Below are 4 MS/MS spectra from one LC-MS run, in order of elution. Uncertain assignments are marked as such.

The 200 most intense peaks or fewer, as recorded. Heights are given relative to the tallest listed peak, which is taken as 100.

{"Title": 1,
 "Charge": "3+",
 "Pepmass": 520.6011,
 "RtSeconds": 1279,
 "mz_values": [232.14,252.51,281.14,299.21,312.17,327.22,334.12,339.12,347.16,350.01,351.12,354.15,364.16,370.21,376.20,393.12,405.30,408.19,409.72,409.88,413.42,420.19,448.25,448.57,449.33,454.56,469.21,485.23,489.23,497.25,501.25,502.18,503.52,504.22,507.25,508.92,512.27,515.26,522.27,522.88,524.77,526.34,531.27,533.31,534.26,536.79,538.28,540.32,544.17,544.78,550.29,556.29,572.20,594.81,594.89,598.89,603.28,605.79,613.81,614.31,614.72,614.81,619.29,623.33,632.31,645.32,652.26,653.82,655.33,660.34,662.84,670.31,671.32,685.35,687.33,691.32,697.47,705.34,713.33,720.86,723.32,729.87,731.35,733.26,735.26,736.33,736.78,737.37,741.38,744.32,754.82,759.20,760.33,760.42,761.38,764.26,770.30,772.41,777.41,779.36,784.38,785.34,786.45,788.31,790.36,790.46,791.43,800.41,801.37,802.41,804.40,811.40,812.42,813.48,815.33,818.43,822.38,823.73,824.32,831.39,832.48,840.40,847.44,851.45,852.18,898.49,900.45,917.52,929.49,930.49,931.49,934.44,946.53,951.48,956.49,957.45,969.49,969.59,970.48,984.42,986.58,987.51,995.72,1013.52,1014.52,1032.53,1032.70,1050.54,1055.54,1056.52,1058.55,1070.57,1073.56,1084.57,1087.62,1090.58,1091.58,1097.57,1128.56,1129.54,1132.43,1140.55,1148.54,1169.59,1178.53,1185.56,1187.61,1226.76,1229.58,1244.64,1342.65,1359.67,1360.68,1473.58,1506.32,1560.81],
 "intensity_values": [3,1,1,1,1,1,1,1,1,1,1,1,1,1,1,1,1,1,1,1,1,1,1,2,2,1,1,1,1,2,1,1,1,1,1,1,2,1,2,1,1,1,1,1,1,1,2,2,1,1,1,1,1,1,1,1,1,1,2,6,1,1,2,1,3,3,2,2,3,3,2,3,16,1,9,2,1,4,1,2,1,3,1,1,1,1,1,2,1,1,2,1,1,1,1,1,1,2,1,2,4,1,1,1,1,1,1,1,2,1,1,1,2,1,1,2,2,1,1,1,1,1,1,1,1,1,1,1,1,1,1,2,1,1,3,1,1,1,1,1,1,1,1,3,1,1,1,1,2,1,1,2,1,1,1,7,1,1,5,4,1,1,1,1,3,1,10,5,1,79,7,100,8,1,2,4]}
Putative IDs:
#1 TVDGPSGKLW[Oxidation]RDGR, leaning
Ion assignments:
y12: 1359.67
y11: 1244.64
y12-H2O++: 671.32
y10: 1187.61
y5-H2O: 687.33
y12 13C: 1360.68
y12-NH3: 1342.65
y9: 1090.58
y11-NH3++: 614.31
y5: 705.34
y2: 232.14
y13++: 729.87
y6: 818.43
y13-H2O++: 720.86
y9 13C: 1091.58
y6-H2O: 800.41
y9-H2O++: 536.79
y9-NH3: 1073.56
y11-NH3++ 13C: 614.81
y3: 347.16
internal GKL: 299.21
y6++: 409.72
y7: 946.53
y7-NH3: 929.49

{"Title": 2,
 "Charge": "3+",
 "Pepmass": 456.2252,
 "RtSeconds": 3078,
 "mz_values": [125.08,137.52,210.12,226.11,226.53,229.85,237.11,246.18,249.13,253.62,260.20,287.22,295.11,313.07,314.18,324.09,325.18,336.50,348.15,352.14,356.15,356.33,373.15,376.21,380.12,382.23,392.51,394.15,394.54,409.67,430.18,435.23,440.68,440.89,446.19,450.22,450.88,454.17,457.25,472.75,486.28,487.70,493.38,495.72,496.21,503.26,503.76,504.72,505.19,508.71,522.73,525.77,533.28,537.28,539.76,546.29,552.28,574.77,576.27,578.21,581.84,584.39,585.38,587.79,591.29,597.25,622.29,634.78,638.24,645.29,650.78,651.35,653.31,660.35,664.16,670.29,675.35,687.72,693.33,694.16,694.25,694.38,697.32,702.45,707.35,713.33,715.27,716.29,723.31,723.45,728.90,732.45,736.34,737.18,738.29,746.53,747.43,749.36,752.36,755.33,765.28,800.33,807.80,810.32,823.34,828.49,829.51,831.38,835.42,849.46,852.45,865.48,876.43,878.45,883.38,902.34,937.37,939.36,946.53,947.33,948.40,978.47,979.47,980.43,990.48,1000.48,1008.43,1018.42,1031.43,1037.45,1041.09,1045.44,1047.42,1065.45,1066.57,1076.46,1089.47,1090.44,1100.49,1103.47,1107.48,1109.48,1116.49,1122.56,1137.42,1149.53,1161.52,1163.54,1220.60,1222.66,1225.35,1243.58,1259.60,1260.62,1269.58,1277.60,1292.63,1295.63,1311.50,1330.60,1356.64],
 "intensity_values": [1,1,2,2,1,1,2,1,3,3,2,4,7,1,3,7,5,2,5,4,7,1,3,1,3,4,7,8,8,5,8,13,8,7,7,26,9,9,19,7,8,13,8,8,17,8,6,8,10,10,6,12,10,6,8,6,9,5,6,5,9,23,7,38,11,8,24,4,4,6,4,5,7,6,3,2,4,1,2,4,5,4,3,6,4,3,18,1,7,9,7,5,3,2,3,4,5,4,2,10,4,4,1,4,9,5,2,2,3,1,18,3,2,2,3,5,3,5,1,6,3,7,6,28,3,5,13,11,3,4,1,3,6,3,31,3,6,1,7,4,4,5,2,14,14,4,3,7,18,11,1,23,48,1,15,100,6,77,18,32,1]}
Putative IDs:
#1 ADDGRPFPQVIK, carrying an aluminium ion in place of three protons (+23.958 Da) at an undetermined site, leaning
Ion assignments:
y11-H2O: 1277.60
y11: 1295.63
prec-H2O+++: 450.22
y5: 584.39
b9-NH3++: 496.21
b9: 1008.43
b9++: 504.72
b8++: 440.68
b10-H2O: 1089.47
y7: 828.49
b10: 1107.48
b7-H2O: 765.28
y2: 260.20
b10-NH3: 1090.44

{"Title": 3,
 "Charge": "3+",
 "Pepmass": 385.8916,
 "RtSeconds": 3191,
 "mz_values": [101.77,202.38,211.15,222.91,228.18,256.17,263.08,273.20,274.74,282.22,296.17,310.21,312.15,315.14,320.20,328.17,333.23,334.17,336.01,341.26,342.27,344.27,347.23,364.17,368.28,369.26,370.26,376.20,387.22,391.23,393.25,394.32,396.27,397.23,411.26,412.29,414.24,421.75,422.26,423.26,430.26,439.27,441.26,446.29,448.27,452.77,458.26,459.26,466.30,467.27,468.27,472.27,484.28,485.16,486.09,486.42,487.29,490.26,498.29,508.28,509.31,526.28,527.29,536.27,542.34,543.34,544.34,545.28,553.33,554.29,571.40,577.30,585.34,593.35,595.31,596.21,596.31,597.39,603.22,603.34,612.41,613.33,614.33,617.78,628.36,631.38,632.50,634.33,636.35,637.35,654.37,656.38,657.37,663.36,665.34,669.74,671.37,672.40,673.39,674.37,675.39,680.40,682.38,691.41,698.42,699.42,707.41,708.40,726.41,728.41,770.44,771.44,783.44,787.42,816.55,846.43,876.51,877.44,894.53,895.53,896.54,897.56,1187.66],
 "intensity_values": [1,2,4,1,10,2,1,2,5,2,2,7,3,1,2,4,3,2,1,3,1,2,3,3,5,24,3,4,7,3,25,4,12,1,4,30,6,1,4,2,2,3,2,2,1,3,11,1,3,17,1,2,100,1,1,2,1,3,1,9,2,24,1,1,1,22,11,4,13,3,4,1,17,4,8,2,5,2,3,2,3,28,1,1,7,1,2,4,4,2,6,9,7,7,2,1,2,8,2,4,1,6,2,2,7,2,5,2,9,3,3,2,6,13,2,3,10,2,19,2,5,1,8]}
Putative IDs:
#1 RVLDELT[Dehydrated]LSK, fairly confident
Error: -11.2 ppm | From protein: Keratin, type I cytoskeletal 13 (KRT13, P13646) | Organism: Homo sapiens
Ion assignments:
b4: 484.28
b5: 613.33
b3: 369.26
y5: 543.34
b6: 726.41
b5-H2O: 595.31
internal LT[Dehydrated]L: 310.21
b5-H2O 13C: 596.31
a3: 341.26
b3 13C: 370.26
b8-H2O++: 452.77
y3: 347.23
b2: 256.17
y4: 430.26
b6-H2O: 708.40
a3 13C: 342.27
b5 13C: 614.33

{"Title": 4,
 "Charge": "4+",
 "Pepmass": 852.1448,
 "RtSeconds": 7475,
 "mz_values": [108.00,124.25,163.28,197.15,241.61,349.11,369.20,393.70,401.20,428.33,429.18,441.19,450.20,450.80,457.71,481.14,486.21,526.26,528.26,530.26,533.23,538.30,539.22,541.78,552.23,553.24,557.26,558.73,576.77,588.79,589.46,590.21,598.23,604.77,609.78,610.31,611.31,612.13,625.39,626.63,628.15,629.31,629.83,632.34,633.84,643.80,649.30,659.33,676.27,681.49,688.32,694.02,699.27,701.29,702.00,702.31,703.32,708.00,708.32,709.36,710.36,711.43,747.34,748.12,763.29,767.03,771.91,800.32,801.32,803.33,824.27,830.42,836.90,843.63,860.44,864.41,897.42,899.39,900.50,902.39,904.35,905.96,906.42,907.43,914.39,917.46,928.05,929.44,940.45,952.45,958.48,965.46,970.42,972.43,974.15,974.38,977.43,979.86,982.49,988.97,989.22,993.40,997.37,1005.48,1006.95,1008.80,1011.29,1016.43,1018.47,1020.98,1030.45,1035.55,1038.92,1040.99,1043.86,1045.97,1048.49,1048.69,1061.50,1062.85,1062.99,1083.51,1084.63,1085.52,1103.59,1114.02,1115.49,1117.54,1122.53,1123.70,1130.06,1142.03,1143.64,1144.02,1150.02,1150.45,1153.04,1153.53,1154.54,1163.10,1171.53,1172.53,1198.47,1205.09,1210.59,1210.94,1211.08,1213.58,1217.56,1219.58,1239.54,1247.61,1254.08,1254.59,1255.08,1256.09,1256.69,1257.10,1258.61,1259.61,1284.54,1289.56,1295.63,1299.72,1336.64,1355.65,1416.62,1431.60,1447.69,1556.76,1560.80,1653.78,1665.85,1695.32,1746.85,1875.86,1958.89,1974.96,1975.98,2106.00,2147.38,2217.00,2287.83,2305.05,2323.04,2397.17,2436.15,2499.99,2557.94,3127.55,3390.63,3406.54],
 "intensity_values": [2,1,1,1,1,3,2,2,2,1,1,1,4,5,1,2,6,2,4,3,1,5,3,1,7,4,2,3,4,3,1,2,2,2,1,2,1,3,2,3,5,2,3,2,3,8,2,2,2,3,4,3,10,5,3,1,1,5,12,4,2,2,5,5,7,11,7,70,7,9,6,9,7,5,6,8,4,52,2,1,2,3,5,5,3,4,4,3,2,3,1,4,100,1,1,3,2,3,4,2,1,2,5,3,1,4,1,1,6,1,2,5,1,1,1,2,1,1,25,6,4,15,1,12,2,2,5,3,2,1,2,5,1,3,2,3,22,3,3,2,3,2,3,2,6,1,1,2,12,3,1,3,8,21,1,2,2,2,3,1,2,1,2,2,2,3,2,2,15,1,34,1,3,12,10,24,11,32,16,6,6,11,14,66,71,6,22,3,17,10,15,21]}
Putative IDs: unassigned

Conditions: Origin (species): Homo sapiens. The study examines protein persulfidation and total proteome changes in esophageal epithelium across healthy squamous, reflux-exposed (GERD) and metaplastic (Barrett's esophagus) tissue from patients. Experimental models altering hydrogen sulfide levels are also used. The sample: material: esophageal biopsy. The enzyme used for digestion was trypsin. Data acquired on timsTOF Pro 2.